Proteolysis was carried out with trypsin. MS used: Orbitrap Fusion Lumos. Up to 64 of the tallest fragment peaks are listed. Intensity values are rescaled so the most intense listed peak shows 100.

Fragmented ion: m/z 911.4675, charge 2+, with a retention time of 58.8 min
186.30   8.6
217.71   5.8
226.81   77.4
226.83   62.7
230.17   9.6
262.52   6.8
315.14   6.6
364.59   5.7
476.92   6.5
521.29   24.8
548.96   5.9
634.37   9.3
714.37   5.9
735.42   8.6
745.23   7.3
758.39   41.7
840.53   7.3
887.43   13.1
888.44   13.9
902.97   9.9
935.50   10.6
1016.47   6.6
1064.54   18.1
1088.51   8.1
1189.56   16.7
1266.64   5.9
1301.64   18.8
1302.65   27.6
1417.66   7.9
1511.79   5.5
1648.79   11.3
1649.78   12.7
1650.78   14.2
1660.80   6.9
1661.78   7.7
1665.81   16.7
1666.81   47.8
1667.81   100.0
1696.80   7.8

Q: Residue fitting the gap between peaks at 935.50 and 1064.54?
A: The distance between the peaks is 129.04, which fits the residue mass of glutamate (E), 129.04.

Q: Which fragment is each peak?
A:
758.39 y6
887.43 y7 +E
1016.47 y8 +Q[Deamidated]
1301.64 y11 +LTA
521.29 b2 +[TMTpro]-TD
634.37 b3 +L
735.42 b4 +T
935.50 b6 +AQ[Deamidated]
1064.54 b7 +E
888.44 y7 13C
1302.65 y11 13C

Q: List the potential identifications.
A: [TMTpro]-TDLTAQ[Deamidated]EPAWQTR (99%)